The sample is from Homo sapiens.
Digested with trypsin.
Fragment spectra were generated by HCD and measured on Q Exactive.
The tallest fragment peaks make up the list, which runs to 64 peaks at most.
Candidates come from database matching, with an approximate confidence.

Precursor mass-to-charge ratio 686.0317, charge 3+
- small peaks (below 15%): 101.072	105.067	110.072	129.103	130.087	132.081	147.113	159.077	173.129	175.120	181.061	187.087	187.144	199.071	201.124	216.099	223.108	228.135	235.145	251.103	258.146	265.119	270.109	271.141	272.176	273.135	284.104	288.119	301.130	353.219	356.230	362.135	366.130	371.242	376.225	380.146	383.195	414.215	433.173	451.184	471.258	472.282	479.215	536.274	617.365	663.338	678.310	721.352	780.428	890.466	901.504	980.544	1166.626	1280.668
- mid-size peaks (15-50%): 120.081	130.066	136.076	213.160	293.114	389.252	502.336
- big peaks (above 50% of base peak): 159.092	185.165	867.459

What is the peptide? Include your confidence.
LVYESAINWISYDLK[GG]K
Match confidence: very high

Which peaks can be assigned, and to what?
  147.113 y1 +K
  389.252 y2 +K[GG]
  502.336 y3 +L
  617.365 y4 +D
  780.428 y5 +Y
  867.459 y6 +S
  980.544 y7 +I
  1166.626 y8 +W
  1280.668 y9 +N
  213.160 b2 +LV
  376.225 b3 +Y
  663.338 b6 +ESA
  890.466 b8 +IN
  129.103 y1-H2O
  130.087 y1-NH3
  371.242 y2-H2O
  185.165 a2
  159.077 int SA
  173.129 int IS-CO
  201.124 int IS
  223.108 int SY-CO
  228.135 int IN
  251.103 int SY
  265.119 int YE-CO
  270.109 int ESA-H2O
  273.135 int NW-CO
  288.119 int ESA
  293.114 int YE
  301.130 int NW
  356.230 int LK[GG]
  362.135 int YES-H2O
  366.130 int SYD
  380.146 int YES
  414.215 int INW
  451.184 int YESA
  471.258 int DLK[GG]
  479.215 int VYES
  136.076 Y immonium
  159.092 W immonium

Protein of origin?
Ectoderm-neural cortex protein 1 (ENC1, O14682), residues 209 to 224.

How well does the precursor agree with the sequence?
We calculate m/z 686.0298, so the error is +2.7 ppm.